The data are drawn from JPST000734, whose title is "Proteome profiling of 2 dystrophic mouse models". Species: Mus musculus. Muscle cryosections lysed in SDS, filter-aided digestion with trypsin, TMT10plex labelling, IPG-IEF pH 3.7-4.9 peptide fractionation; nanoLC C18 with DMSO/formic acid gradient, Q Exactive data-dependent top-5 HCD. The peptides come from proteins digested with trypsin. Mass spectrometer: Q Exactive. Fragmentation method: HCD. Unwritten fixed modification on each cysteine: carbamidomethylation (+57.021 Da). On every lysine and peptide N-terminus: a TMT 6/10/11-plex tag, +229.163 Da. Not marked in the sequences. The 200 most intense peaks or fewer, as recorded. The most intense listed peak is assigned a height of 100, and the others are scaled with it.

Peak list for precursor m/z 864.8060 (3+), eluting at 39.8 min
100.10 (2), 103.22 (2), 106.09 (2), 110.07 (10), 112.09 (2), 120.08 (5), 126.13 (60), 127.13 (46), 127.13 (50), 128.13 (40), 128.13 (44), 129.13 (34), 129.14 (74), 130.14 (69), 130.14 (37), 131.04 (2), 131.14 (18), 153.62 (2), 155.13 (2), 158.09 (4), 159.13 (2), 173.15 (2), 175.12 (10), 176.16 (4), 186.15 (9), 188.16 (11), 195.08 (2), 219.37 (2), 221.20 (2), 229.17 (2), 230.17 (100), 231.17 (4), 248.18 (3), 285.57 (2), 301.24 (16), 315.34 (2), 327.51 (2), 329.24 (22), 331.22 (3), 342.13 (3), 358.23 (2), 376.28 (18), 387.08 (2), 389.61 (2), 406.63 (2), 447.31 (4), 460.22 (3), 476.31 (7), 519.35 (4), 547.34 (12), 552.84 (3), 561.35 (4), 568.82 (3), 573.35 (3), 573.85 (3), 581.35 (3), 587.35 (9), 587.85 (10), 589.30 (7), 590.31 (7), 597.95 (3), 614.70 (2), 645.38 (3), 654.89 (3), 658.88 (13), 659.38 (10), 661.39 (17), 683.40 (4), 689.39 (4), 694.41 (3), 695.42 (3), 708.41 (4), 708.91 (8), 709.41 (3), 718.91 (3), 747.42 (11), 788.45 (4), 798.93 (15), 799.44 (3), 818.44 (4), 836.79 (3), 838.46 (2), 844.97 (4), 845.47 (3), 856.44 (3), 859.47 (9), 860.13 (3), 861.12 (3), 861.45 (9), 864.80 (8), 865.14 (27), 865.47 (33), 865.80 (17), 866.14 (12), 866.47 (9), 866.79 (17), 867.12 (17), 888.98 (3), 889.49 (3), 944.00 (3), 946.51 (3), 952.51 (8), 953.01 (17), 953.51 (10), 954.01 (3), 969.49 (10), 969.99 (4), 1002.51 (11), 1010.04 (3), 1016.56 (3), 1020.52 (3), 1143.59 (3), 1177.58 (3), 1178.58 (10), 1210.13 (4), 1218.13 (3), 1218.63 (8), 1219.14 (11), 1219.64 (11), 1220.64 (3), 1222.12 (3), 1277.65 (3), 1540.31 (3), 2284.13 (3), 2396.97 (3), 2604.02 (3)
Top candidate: TEELNKE[+14.0157]VASNSELVQSSR
Confidence: 0.40
Close rivals: none
Measured neutral mass: 2591.396 Da
Assigned peaks: 230.17 [cleaved tag]; 129.14 [reporter]; 130.14 [reporter]; 126.13 [reporter]; 127.13 [reporter]; 127.13 [reporter]; 128.13 [reporter]; 128.13 [reporter]; 130.14 [reporter]; 129.13 [reporter]; 131.14 [reporter]; 953.01 [b13++ isotope]; 658.88 [b7++]; 587.85 [b6++ isotope]; 175.12 [y1]; 659.38 [b7++ isotope]; 953.51 [b13++ 2nd isotope]; 587.35 [b6++]; 952.51 [b13++]; 864.80 [parent+++]; 589.30 [b3]; 708.41 [b8++]; 231.17 [cleaved tag isotope]; 818.44 [y7]; 689.39 [y6]; 158.09 [y1-NH3]; 954.01 [b13++ 3rd isotope]; 888.98 [y14++]; 889.49 [y14++ isotope]; 331.22 [b1]; 460.22 [y4-NH3]; 944.00 [b13-NH3++]; 1177.58 [y11]; 112.09 [imm R-NH3]